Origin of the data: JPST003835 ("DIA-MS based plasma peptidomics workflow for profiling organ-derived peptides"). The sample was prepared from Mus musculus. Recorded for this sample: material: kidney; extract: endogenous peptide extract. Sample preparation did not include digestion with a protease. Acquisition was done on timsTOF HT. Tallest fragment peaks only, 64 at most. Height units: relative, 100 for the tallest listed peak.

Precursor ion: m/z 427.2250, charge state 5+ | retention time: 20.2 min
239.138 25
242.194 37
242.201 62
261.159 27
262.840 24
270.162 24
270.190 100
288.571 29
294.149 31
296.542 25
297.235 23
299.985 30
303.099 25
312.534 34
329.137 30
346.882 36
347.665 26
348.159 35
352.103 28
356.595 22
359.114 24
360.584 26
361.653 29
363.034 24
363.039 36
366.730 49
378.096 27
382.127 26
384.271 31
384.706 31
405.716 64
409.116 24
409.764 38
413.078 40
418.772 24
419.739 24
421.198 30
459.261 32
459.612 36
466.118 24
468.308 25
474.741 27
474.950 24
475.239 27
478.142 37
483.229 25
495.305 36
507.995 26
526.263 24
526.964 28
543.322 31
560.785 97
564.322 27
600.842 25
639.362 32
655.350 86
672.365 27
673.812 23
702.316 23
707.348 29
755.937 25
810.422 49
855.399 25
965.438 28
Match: RIPQSTLSEFYPRDSAKH
Confidence: 60%
Observed mass: 2131.089 Da
Labelled peaks:
ion	m/z
b_2+	270.190
y_7++	405.716
b_4+	495.305
y_9++	560.785
b_5-H2O+	564.322
y_7+	810.422